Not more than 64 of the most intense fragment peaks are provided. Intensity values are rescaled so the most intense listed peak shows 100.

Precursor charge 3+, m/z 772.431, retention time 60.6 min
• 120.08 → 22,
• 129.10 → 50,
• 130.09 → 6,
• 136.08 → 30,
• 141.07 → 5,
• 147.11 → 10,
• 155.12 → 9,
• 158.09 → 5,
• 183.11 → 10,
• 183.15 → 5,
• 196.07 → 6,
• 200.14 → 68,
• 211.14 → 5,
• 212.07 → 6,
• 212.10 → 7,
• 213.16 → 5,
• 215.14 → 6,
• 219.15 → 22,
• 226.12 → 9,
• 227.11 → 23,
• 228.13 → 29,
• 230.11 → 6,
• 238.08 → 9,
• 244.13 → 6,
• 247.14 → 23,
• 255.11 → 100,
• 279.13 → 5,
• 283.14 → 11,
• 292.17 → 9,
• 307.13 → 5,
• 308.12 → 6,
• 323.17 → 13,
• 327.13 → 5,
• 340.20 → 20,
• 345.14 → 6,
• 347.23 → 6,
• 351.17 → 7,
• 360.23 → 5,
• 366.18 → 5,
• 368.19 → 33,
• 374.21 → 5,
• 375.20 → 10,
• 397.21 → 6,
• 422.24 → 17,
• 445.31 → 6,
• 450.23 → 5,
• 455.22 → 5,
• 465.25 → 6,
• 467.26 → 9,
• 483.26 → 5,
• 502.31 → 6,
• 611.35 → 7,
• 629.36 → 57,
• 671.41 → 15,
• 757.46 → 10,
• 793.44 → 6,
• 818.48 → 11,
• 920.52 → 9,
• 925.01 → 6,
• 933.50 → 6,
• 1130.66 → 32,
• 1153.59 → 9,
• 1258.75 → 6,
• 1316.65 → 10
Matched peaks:
b(2) 255.11
int(NL-CO) 200.14
y(6) 629.36
y(1)-H2O 129.10
b(3) 368.19
y(10) 1130.66
Imm-Y 136.08
int(NL) 228.13
int(VF) 247.14
a(2) 227.11
int(VF-CO) 219.15
Imm-F 120.08
a(3) 340.20
int(PGQ) 283.14
y(7) 757.46
y(1) 147.11
int(FVQ) 375.20
b(4) 467.26
int(YK) 292.17
y(8) 920.52
b(2)-NH3 238.08
b(3)-NH3 351.17
int(QT-H2O) 212.10
y(6)-H2O 611.35
int(QT) 230.11
int(DK) 244.13
y(16)(2+) 925.01
y(1)-NH3 130.09
int(QTD) 345.14
y(3) 347.23
int(KPIY) 502.31
y(11) 1258.75
y(14)-NH3(2+) 793.44
b(4)-NH3 450.23
int(PI-CO) 183.15
int(PGQTV) 483.26
int(LVF) 360.23
int(PI) 211.14
b(1) 141.07
int(PIY) 374.21
int(LV) 213.16
int(QTD-H2O) 327.13
Assignment: (+26)-NNLVFVQTDKPIYKPGQTVK (0.75)

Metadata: Proteins were proteolysed with trypsin. Data were collected with HCD fragmentation on Q Exactive.